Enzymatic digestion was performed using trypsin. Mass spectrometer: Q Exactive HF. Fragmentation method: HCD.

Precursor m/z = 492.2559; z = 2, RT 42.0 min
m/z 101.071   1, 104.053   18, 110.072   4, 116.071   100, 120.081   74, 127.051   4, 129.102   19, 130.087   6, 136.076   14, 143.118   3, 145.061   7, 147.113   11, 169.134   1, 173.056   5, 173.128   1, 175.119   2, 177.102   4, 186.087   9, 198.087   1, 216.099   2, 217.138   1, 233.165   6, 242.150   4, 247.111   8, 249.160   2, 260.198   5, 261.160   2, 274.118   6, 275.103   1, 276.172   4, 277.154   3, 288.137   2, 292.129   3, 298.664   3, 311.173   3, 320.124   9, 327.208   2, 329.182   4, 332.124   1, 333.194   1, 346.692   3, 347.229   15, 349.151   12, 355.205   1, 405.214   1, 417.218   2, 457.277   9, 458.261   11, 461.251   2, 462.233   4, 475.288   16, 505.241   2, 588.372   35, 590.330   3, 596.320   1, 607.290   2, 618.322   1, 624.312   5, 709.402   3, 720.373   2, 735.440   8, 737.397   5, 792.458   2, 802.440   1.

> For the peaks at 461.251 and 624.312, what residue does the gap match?
For a gap of 163.061, the match is tyrosine (Y), with residue mass 163.063.

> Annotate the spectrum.
y1: 116.071
y2: 247.111
b2: 276.172
b3: 333.194
b4: 461.251
b5: 624.312
b6: 737.397
b5-NH3: 607.290
b6-NH3: 720.373
a5: 596.320
a6: 709.402
internal-GQ: 186.087
internal-YL-CO: 249.160
internal-YL: 277.154
internal-QY: 292.129
internal-GQY: 349.151
internal-QYL: 405.214
internal-GQYL: 462.233
imm Q: 101.071
imm M: 104.053
imm F: 120.081
imm Y: 136.076

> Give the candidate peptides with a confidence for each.
FKGQYLMP
P(correct): 0.98

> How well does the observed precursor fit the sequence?
That is an error of +2.7 ppm, since the calculated m/z is 492.2546.

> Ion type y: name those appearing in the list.
y1 and y2.

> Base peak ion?
m/z 116.071 is labelled y1, which refers to the last residue (P), charge 1+.